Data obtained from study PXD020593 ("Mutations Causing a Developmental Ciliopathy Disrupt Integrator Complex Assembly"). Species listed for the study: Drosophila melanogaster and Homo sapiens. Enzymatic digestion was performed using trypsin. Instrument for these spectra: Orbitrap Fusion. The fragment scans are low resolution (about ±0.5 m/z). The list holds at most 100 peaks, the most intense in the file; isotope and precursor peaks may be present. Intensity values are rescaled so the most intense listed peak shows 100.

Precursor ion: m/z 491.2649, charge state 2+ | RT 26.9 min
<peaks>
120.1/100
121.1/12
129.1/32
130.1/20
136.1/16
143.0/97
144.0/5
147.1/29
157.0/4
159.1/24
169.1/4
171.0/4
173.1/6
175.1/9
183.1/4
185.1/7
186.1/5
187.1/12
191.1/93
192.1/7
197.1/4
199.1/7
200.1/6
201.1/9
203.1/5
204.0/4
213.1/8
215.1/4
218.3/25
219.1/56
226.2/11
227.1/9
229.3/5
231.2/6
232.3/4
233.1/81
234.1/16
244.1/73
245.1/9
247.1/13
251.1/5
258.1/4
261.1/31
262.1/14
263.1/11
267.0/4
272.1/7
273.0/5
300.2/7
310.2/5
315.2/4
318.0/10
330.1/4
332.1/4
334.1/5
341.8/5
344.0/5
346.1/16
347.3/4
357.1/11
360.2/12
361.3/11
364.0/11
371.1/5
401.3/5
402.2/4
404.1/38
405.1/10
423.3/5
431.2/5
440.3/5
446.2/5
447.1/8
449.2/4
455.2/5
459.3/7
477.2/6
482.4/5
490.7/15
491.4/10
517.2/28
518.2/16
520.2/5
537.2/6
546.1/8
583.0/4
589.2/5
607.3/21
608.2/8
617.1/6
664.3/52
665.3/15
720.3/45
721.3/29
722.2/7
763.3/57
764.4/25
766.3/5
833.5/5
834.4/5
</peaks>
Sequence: SMVFLWAK [secure, 99%]
Modified residues: none
Elemental formula: C48H72N10O10S
Precursor error: -0.1 ppm
Bonds covered: 6 of 7
Protein: LD23647p (Dmel\CG5787, Q9VK59)
Location: 883-890
Peak labels: 120.1 immonium F, 129.1 y1-H2O+, 147.1 y1+, 159.1 immonium W, 191.1 a2+, 201.1 b2-H2O+ or y2-NH3+, 218.3 y2+, 219.1 b2+, 300.2 b3-H2O+, 318.0 b3+, 404.1 y3+, 405.1 y3+ isotope, 447.1 b4-H2O+, 517.2 y4+, 664.3 y5+, 665.3 y5+ isotope, 763.3 y6+